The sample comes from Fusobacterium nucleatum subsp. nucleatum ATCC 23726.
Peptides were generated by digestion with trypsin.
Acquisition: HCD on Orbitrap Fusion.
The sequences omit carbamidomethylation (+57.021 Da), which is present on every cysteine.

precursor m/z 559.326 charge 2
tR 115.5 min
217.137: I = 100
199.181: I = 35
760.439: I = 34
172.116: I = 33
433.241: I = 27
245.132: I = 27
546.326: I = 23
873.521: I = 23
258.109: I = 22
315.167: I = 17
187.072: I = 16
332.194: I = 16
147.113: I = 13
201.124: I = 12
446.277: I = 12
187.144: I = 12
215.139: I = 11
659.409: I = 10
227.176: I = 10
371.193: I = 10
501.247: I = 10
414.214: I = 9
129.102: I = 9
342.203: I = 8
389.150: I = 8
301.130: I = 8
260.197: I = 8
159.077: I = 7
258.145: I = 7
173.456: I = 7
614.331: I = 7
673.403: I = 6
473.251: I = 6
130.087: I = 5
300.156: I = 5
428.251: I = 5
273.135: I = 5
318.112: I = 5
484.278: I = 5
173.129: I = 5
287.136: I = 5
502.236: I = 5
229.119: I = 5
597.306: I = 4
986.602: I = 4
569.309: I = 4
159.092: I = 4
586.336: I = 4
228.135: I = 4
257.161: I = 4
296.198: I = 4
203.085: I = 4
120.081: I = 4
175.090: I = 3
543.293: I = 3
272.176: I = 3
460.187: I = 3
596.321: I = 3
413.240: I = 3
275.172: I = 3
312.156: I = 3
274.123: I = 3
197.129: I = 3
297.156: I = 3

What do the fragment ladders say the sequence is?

The 2+ precursor at m/z 559.326 corresponds to a neutral mass of 1116.637 Da.

y series from the C-terminal end, starting value H2O + H+ (19.018):
y1 147.113: +128.095 = K
y2 260.197: +113.084 = L/I
y3 446.277: +186.080 = W
y5 673.403: +227.126 = a gap consistent with A + R, or L/I + N, or Q + V
y6 760.439: +87.036 = S
y7 873.521: +113.082 = L/I
y8 986.602: +113.081 = L/I
MH+ exceeds the last y ion by 131.04, corresponding to M

These steps get as far as MLLS[227.126 Da]WLK, leaving the gaps open. L is written for L/I.

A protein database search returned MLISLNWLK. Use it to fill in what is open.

LN accounts for the 227.126 gap (calc. 227.127).
Calculated mass 1116.637 Da; observed 1116.637 Da.

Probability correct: 99%
Peak annotations: 217.14 a2, 760.44 y6, 245.13 b2, 873.52 y7, 315.17 int(SLN), 147.11 y1, 446.28 y3, 501.25 int(SLNW), 414.21 int(LNW), 129.10 y1-H2O, 260.20 y2, 673.40 y5, 130.09 y1-NH3, 428.25 int(ISLN), 986.60 y8, 159.09 W immonium, 543.29 y4-NH3, 297.16 int(SLN-H2O)